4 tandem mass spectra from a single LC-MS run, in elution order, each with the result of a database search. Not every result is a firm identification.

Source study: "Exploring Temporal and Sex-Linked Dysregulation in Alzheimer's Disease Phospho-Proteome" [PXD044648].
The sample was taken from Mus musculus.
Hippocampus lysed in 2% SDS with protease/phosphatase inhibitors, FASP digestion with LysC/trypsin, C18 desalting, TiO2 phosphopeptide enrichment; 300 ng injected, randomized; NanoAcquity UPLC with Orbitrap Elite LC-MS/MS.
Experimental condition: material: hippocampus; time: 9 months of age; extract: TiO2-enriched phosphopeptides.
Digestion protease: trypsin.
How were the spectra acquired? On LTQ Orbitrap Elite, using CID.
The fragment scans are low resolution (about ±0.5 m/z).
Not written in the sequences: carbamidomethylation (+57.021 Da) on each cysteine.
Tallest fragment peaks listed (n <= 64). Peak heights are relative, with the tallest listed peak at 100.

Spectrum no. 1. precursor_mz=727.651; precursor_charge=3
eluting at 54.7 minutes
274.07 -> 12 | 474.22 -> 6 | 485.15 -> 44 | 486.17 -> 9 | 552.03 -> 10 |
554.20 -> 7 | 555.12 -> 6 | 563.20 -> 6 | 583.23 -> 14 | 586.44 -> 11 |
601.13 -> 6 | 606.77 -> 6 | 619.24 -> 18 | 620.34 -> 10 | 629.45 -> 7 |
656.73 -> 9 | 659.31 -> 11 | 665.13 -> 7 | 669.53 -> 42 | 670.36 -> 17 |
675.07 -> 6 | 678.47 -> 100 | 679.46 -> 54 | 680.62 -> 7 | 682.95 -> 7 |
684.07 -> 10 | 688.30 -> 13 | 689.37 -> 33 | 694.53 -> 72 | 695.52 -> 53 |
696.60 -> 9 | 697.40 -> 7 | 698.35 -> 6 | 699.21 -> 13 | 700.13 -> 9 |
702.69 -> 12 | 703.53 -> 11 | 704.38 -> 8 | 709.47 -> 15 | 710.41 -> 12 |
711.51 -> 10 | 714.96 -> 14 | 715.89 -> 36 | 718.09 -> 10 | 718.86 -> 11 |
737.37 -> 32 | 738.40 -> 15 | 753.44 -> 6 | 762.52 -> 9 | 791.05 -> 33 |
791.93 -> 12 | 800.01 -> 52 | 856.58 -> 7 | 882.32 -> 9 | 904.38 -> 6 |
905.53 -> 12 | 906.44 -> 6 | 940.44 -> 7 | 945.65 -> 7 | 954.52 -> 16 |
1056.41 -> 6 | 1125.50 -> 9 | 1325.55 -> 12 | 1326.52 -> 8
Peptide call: SS(ph)QSLPSDSSPQLQQEQPTG
Assignment confidence: 0.30
Lower-ranked matches: S(ph)SQSLPSDSSPQLQQEQPTG [0.20]; SSQS(ph)LPSDSSPQLQQEQPTG [0.15]; SSQSLPSDSS(ph)PQLQQEQPTG [0.10]
The peaks do not settle the modification site.
Peak assignments (first sequence):
274.07 -> 12 (y3) | 474.22 -> 6 (unknown) | 485.15 -> 44 (b5-H3PO4 or b9++) | 486.17 -> 9 (unknown) | 552.03 -> 10 (unknown) |
554.20 -> 7 (unknown) | 555.12 -> 6 (unknown) | 563.20 -> 6 (unknown) | 583.23 -> 14 (b5) | 586.44 -> 11 (unknown) |
601.13 -> 6 (unknown) | 606.77 -> 6 (unknown) | 619.24 -> 18 (unknown) | 620.34 -> 10 (unknown) | 629.45 -> 7 (unknown) |
656.73 -> 9 (unknown) | 659.31 -> 11 (y6) | 665.13 -> 7 (unknown) | 669.53 -> 42 (unknown) | 670.36 -> 17 (unknown) |
675.07 -> 6 (unknown) | 678.47 -> 100 (unknown) | 679.46 -> 54 (unknown) | 680.62 -> 7 (unknown) | 682.95 -> 7 (unknown) |
684.07 -> 10 (unknown) | 688.30 -> 13 (unknown) | 689.37 -> 33 (unknown) | 694.53 -> 72 (unknown) | 695.52 -> 53 (unknown) |
696.60 -> 9 (unknown) | 697.40 -> 7 (unknown) | 698.35 -> 6 (unknown) | 699.21 -> 13 (unknown) | 700.13 -> 9 (unknown) |
702.69 -> 12 (unknown) | 703.53 -> 11 (unknown) | 704.38 -> 8 (unknown) | 709.47 -> 15 (unknown) | 710.41 -> 12 (unknown) |
711.51 -> 10 (unknown) | 714.96 -> 14 (unknown) | 715.89 -> 36 (unknown) | 718.09 -> 10 (unknown) | 718.86 -> 11 (unknown) |
737.37 -> 32 (unknown) | 738.40 -> 15 (unknown) | 753.44 -> 6 (unknown) | 762.52 -> 9 (unknown) | 791.05 -> 33 (unknown) |
791.93 -> 12 (unknown) | 800.01 -> 52 (unknown) | 856.58 -> 7 (unknown) | 882.32 -> 9 (b8) | 904.38 -> 6 (unknown) |
905.53 -> 12 (b17-H3PO4++) | 906.44 -> 6 (unknown) | 940.44 -> 7 (unknown) | 945.65 -> 7 (b17-H2O++) | 954.52 -> 16 (b17++) |
1056.41 -> 6 (b10) | 1125.50 -> 9 (y10) | 1325.55 -> 12 (unknown) | 1326.52 -> 8 (unknown)

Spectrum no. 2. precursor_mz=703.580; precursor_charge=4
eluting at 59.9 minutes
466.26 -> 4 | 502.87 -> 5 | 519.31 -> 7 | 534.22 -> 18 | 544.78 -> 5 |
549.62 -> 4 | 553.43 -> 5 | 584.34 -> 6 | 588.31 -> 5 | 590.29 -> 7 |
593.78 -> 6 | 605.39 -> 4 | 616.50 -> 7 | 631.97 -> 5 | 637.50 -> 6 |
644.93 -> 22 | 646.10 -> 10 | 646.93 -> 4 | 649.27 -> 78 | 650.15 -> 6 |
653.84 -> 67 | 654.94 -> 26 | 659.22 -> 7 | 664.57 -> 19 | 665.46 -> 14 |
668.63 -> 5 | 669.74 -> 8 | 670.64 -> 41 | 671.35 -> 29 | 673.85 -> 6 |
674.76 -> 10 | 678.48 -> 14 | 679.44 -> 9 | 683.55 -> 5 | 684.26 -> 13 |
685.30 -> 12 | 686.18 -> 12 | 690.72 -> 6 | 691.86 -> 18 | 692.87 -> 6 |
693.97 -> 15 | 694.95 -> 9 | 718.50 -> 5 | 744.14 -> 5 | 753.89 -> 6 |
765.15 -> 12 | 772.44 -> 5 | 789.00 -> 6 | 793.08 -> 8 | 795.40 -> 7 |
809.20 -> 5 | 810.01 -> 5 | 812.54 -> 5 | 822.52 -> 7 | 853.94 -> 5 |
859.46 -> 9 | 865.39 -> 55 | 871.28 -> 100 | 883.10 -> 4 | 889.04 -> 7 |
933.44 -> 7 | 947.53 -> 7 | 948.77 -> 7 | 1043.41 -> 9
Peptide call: TVPAT(ph)PPRTGS(ph)PLTVATGNDQAATEAK
Assignment confidence: 0.25
Lower-ranked matches: TVPATPPRTGS(ph)PLT(ph)VATGNDQAATEAK [0.15]; T(ph)VPATPPRTGS(ph)PLTVATGNDQAATEAK [0.15]; T(ph)VPAT(ph)PPRTGSPLTVATGNDQAATEAK [0.05]
The peaks do not settle the modification site.
Peak assignments (first sequence):
466.26 -> 4 (unknown) | 502.87 -> 5 (unknown) | 519.31 -> 7 (y5) | 534.22 -> 18 (unknown) | 544.78 -> 5 (unknown) |
549.62 -> 4 (unknown) | 553.43 -> 5 (unknown) | 584.34 -> 6 (unknown) | 588.31 -> 5 (unknown) | 590.29 -> 7 (y6) |
593.78 -> 6 (unknown) | 605.39 -> 4 (unknown) | 616.50 -> 7 (unknown) | 631.97 -> 5 (unknown) | 637.50 -> 6 (unknown) |
644.93 -> 22 (unknown) | 646.10 -> 10 (unknown) | 646.93 -> 4 (unknown) | 649.27 -> 78 (unknown) | 650.15 -> 6 (unknown) |
653.84 -> 67 (unknown) | 654.94 -> 26 (unknown) | 659.22 -> 7 (unknown) | 664.57 -> 19 (unknown) | 665.46 -> 14 (unknown) |
668.63 -> 5 (unknown) | 669.74 -> 8 (unknown) | 670.64 -> 41 (unknown) | 671.35 -> 29 (unknown) | 673.85 -> 6 (unknown) |
674.76 -> 10 (unknown) | 678.48 -> 14 (unknown) | 679.44 -> 9 (unknown) | 683.55 -> 5 (unknown) | 684.26 -> 13 (unknown) |
685.30 -> 12 (unknown) | 686.18 -> 12 (unknown) | 690.72 -> 6 (unknown) | 691.86 -> 18 (unknown) | 692.87 -> 6 (unknown) |
693.97 -> 15 (unknown) | 694.95 -> 9 (unknown) | 718.50 -> 5 (unknown) | 744.14 -> 5 (unknown) | 753.89 -> 6 (unknown) |
765.15 -> 12 (unknown) | 772.44 -> 5 (unknown) | 789.00 -> 6 (unknown) | 793.08 -> 8 (unknown) | 795.40 -> 7 (unknown) |
809.20 -> 5 (unknown) | 810.01 -> 5 (unknown) | 812.54 -> 5 (unknown) | 822.52 -> 7 (unknown) | 853.94 -> 5 (unknown) |
859.46 -> 9 (unknown) | 865.39 -> 55 (unknown) | 871.28 -> 100 (y25+++) | 883.10 -> 4 (unknown) | 889.04 -> 7 (unknown) |
933.44 -> 7 (unknown) | 947.53 -> 7 (unknown) | 948.77 -> 7 (unknown) | 1043.41 -> 9 (unknown)

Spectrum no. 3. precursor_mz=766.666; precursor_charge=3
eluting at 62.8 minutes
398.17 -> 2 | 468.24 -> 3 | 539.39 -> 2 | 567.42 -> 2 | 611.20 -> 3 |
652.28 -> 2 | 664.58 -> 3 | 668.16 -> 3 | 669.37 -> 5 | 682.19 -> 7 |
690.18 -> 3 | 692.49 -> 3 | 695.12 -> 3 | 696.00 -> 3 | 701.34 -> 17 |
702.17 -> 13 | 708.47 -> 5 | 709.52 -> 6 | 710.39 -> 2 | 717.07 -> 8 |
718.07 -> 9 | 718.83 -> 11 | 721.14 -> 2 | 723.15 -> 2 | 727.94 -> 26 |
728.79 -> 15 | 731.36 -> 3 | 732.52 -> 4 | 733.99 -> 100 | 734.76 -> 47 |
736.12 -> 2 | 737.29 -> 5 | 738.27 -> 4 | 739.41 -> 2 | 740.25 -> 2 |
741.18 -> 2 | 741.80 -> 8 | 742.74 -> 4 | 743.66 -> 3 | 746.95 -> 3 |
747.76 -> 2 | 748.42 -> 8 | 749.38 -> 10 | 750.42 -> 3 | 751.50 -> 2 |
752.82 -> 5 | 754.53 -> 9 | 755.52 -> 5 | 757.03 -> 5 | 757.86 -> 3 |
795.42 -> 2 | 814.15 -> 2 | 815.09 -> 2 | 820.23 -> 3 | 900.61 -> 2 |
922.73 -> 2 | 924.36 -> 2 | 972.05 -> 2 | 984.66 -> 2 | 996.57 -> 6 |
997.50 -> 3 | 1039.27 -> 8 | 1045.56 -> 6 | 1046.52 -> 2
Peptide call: HAFS(ph)PVASVESAS(ph)GETLHSPK
Assignment confidence: 0.25
Lower-ranked matches: HAFS(ph)PVASVESASGETLHS(ph)PK [0.15]; HAFS(ph)PVASVES(ph)ASGETLHSPK [0.15]; HAFS(ph)PVAS(ph)VESASGETLHSPK [0.10]
The peaks do not settle the modification site.
Peak assignments (first sequence):
398.17 -> 2 (unknown) | 468.24 -> 3 (y4) | 539.39 -> 2 (unknown) | 567.42 -> 2 (unknown) | 611.20 -> 3 (unknown) |
652.28 -> 2 (unknown) | 664.58 -> 3 (unknown) | 668.16 -> 3 (unknown) | 669.37 -> 5 (unknown) | 682.19 -> 7 (unknown) |
690.18 -> 3 (unknown) | 692.49 -> 3 (unknown) | 695.12 -> 3 (unknown) | 696.00 -> 3 (unknown) | 701.34 -> 17 (b6-H2O) |
702.17 -> 13 (unknown) | 708.47 -> 5 (unknown) | 709.52 -> 6 (unknown) | 710.39 -> 2 (unknown) | 717.07 -> 8 (unknown) |
718.07 -> 9 (b20+++) | 718.83 -> 11 (unknown) | 721.14 -> 2 (unknown) | 723.15 -> 2 (unknown) | 727.94 -> 26 (unknown) |
728.79 -> 15 (unknown) | 731.36 -> 3 (unknown) | 732.52 -> 4 (unknown) | 733.99 -> 100 (prec-H3PO4+++) | 734.76 -> 47 (unknown) |
736.12 -> 2 (unknown) | 737.29 -> 5 (unknown) | 738.27 -> 4 (unknown) | 739.41 -> 2 (unknown) | 740.25 -> 2 (unknown) |
741.18 -> 2 (unknown) | 741.80 -> 8 (y15-H3PO4++) | 742.74 -> 4 (unknown) | 743.66 -> 3 (unknown) | 746.95 -> 3 (unknown) |
747.76 -> 2 (unknown) | 748.42 -> 8 (unknown) | 749.38 -> 10 (unknown) | 750.42 -> 3 (unknown) | 751.50 -> 2 (unknown) |
752.82 -> 5 (unknown) | 754.53 -> 9 (unknown) | 755.52 -> 5 (unknown) | 757.03 -> 5 (unknown) | 757.86 -> 3 (unknown) |
795.42 -> 2 (unknown) | 814.15 -> 2 (unknown) | 815.09 -> 2 (unknown) | 820.23 -> 3 (unknown) | 900.61 -> 2 (unknown) |
922.73 -> 2 (unknown) | 924.36 -> 2 (unknown) | 972.05 -> 2 (y18++) | 984.66 -> 2 (unknown) | 996.57 -> 6 (unknown) |
997.50 -> 3 (unknown) | 1039.27 -> 8 (unknown) | 1045.56 -> 6 (y19++) | 1046.52 -> 2 (unknown)

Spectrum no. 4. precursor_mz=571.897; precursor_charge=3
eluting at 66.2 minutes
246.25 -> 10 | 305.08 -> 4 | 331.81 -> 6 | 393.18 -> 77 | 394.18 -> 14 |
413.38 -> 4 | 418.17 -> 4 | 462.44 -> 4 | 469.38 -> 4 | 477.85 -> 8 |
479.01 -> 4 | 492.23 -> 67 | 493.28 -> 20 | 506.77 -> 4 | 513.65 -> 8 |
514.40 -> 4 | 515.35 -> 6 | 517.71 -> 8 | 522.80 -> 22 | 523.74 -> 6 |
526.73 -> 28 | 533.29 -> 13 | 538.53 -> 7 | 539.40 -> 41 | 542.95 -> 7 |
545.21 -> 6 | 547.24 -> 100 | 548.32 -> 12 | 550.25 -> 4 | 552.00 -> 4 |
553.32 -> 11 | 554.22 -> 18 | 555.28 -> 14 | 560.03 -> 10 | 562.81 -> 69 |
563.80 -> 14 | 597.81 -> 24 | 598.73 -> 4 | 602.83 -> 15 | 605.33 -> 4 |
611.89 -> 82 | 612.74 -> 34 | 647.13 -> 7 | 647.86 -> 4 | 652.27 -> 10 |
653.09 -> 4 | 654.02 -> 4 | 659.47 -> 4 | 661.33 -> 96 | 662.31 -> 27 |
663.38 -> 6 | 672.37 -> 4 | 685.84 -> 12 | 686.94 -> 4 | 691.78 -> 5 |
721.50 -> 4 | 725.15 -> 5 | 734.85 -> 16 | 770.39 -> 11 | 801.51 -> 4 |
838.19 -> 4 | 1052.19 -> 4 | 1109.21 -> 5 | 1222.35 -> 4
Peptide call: DKS(ph)DSET(ph)EGLVFAR
Assignment confidence: 0.40
Lower-ranked matches: DKSDS(ph)ET(ph)EGLVFAR [0.35]; DKS(ph)DS(ph)ETEGLVFAR [0.25]
The peaks do not settle the modification site.
Peak assignments (first sequence):
246.25 -> 10 (y2) | 305.08 -> 4 (unknown) | 331.81 -> 6 (y6++) | 393.18 -> 77 (y3) | 394.18 -> 14 (y3 isotope) |
413.38 -> 4 (b7-H3PO4++) | 418.17 -> 4 (unknown) | 462.44 -> 4 (unknown) | 469.38 -> 4 (unknown) | 477.85 -> 8 (unknown) |
479.01 -> 4 (unknown) | 492.23 -> 67 (y4) | 493.28 -> 20 (y4 isotope) | 506.77 -> 4 (unknown) | 513.65 -> 8 (unknown) |
514.40 -> 4 (unknown) | 515.35 -> 6 (unknown) | 517.71 -> 8 (b8-H2O++) | 522.80 -> 22 (unknown) | 523.74 -> 6 (unknown) |
526.73 -> 28 (b8++) | 533.29 -> 13 (unknown) | 538.53 -> 7 (unknown) | 539.40 -> 41 (prec-H3PO4+++) | 542.95 -> 7 (unknown) |
545.21 -> 6 (unknown) | 547.24 -> 100 (unknown) | 548.32 -> 12 (unknown) | 550.25 -> 4 (unknown) | 552.00 -> 4 (unknown) |
553.32 -> 11 (unknown) | 554.22 -> 18 (unknown) | 555.28 -> 14 (unknown) | 560.03 -> 10 (unknown) | 562.81 -> 69 (b10-H3PO4++) |
563.80 -> 14 (unknown) | 597.81 -> 24 (unknown) | 598.73 -> 4 (unknown) | 602.83 -> 15 (b10-H2O++) | 605.33 -> 4 (y5) |
611.89 -> 82 (b10++) | 612.74 -> 34 (unknown) | 647.13 -> 7 (unknown) | 647.86 -> 4 (unknown) | 652.27 -> 10 (y11++ or b11-H2O++) |
653.09 -> 4 (unknown) | 654.02 -> 4 (unknown) | 659.47 -> 4 (unknown) | 661.33 -> 96 (b11++) | 662.31 -> 27 (y6) |
663.38 -> 6 (y6 isotope) | 672.37 -> 4 (unknown) | 685.84 -> 12 (b12-H3PO4++) | 686.94 -> 4 (unknown) | 691.78 -> 5 (unknown) |
721.50 -> 4 (b13-H3PO4++) | 725.15 -> 5 (b6-NH3) | 734.85 -> 16 (b12++) | 770.39 -> 11 (b13++) | 801.51 -> 4 (unknown) |
838.19 -> 4 (unknown) | 1052.19 -> 4 (b8) | 1109.21 -> 5 (b9) | 1222.35 -> 4 (b10)